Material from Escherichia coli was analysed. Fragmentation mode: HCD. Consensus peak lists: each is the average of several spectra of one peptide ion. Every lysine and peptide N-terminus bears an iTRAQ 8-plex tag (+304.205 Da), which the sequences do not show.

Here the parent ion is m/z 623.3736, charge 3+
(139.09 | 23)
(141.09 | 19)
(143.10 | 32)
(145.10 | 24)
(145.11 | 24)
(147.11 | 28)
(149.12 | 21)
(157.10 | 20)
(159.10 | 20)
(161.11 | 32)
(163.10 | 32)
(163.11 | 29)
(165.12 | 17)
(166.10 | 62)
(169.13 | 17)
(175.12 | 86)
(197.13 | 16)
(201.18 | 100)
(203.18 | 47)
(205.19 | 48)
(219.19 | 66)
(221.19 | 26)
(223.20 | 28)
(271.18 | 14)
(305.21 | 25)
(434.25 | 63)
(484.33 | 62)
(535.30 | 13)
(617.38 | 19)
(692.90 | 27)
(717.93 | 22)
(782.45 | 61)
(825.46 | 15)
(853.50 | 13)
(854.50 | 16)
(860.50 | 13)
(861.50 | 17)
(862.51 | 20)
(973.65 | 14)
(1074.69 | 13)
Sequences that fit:
#1 ETTSATGKPVLR (0.99)
Chemical formula: C67[13C]14H142N22[15N]2O25 | Matched intensity: 34% | Bonds covered: 6 of 11
Marked peaks:
- y1, 175.12
- y4, 484.33
- y6, 973.65
- y7, 1074.69
- y11²⁺, 717.93
- b1, 434.25
- b2, 535.30
- b8²⁺, 692.90
- y2-NH3, 271.18
- b10-NH3²⁺, 782.45
- precursor-H2O³⁺, 617.38
- intact tag, 305.21